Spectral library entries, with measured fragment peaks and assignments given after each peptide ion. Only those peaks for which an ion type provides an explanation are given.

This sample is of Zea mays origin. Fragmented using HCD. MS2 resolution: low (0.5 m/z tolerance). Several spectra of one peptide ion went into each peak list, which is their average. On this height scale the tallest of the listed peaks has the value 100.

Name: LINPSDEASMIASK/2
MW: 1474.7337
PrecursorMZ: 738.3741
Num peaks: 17
199.3 100 a_2
227.2 52 b_2
234.2 16 y_2
305.3 23 y_3
341.3 23 b_3
418.3 15 y_4
568.6 57 y_11^2
616.6 17 y_12-H2O^2
625.5 18 y_12^2
636.4 22 y_6
707.5 19 y_7
836.5 17 y_8
951.5 23 y_9
1038.6 35 y_10
1135.6 99 y_11
1136.6 44 y_11 M+1
1249.6 27 y_12
Confidence: near certain, 99%

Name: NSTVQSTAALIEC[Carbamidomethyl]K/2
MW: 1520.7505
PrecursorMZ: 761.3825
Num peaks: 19
147.1 25 y_1
202.1 54 b_2
285.2 100 b_3-H2O
303.2 21 b_3
307.2 47 y_2
384.3 50 b_4-H2O
418.2 32 y_3-H2O
436.3 41 y_3
549.3 66 y_4
662.5 32 y_5
733.5 39 y_6
804.5 32 y_7
905.6 35 y_8
992.6 99 y_9
993.6 29 y_9 M+1
1102.6 20 y_10-H2O
1120.6 70 y_10
1121.7 30 y_10 M+1
1219.7 34 y_11
Confidence: near certain, 99%